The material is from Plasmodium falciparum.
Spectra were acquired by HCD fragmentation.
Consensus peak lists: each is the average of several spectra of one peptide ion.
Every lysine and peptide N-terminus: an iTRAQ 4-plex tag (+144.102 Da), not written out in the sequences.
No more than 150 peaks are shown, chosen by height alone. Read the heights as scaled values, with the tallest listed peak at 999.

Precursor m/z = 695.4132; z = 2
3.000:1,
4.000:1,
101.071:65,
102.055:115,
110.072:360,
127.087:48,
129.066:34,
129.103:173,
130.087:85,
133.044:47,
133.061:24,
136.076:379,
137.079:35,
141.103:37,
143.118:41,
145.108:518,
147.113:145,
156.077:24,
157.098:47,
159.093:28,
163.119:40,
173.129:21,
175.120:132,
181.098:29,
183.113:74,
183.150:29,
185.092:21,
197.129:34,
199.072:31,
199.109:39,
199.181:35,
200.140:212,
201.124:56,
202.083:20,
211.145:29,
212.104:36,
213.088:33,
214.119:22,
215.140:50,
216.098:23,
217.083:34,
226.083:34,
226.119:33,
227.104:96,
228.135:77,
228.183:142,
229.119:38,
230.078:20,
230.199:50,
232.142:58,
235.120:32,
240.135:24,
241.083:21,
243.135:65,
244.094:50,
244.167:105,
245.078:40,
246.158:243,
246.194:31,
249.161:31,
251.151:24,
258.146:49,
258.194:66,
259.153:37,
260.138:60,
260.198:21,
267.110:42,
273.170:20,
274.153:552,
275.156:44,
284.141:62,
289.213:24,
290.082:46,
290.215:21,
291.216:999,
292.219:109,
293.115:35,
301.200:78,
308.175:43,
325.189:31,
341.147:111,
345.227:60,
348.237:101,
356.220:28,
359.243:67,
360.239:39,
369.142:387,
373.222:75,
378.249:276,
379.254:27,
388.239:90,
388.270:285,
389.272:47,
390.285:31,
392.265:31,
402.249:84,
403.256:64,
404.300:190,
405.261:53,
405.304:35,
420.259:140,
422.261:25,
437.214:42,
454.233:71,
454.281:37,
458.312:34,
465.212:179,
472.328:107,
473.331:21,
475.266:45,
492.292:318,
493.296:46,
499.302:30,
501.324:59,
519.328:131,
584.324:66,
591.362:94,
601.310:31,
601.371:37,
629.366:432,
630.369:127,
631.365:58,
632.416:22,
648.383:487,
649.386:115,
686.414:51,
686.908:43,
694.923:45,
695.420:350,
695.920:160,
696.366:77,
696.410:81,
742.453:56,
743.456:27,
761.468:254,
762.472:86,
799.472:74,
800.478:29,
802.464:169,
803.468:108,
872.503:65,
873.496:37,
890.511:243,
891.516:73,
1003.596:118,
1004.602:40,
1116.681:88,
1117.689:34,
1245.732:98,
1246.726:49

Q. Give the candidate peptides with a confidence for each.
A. {"ELIEIGVNSK": 0.99}

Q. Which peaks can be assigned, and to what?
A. 102.06 immonium E, 129.10 int. GV-CO, 145.11 intact tag, 157.10 int. GV, 202.08 int. NS, 214.12 int. VN, 215.14 int. IE-CO, 243.14 int. IE, 246.16 a1, 274.15 b1, 275.16 b1 isotope, 291.22 y1, 292.22 y1 isotope, 356.22 int. LIE, 359.24 a2, 360.24 y2-H2O, 378.25 y2, 379.25 y2 isotope, 472.33 a3, 473.33 a3 isotope, 475.27 y3-NH3, 492.29 y3, 493.30 y3 isotope, 591.36 y4, 601.37 a4, 629.37 b4, 630.37 b4 isotope, 631.37 b4 2nd isotope, 648.38 y5, 649.39 y5 isotope, 686.41 parent-H2O++, 686.91 parent-H2O++ isotope, 695.42 parent++, 695.92 parent++ isotope, 696.41 parent++ 2nd isotope, 742.45 b5, 743.46 b5 isotope, 761.47 y6, 762.47 y6 isotope, 799.47 b6, 800.48 b6 isotope, 872.50 y7-H2O, 873.50 y7-H2O isotope, 890.51 y7, 891.52 y7 isotope, 1003.60 y8, 1004.60 y8 isotope, 1116.68 y9, 1117.69 y9 isotope

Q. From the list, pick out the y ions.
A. y1, y2, y3, y4, y5, y6, y7, y8 and y9.